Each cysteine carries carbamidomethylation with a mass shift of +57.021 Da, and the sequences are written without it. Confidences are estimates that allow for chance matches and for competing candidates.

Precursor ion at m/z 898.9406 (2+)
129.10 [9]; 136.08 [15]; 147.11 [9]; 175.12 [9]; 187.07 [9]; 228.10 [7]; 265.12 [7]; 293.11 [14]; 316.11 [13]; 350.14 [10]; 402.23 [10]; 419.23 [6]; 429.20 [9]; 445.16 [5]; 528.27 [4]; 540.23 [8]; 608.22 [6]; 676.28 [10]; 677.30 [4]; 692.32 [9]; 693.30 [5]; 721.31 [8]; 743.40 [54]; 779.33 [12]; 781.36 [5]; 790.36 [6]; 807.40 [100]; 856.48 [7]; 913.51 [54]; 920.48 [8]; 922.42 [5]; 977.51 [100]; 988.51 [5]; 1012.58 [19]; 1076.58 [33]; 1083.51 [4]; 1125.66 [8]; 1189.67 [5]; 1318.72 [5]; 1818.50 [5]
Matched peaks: 136.08 imm. Y, 175.12 y1, 187.07 EG internal, 265.12 a2, 293.11 b2, 316.11 EGE internal, 350.14 b3, 429.20 GEEL internal, 445.16 EGEE internal, 608.22 b5, 721.31 b6, 743.40 y7-CH4SO, 790.36 y7-NH3, 807.40 y7, 913.51 y9-CH4SO, 920.48 y8, 977.51 y9, 1012.58 y10-CH4SO, 1076.58 y10, 1125.66 y11-CH4SO, 1189.67 y11, 1318.72 y12
Candidate: YEGEELVGLPSSTIM(ox)R
Probability correct: 99%
Theoretical neutral mass: 1795.8662 Da
Mass error: +0.2 ppm
Intensity explained: 80%
Species: Pseudomonas aeruginosa
Precursor neutral mass: 1795.867 Da

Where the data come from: Sample organism: Pseudomonas aeruginosa BWHPSA046. Experimental condition: strain: PAO1; material: total cell lysate; extract: streptavidin enrichment of desthiobiotin-clicked proteins. The protease here was trypsin. The spectra were recorded on Q Exactive Plus. Where isotope peaks gave a fragment's charge, it was converted to its singly charged m/z.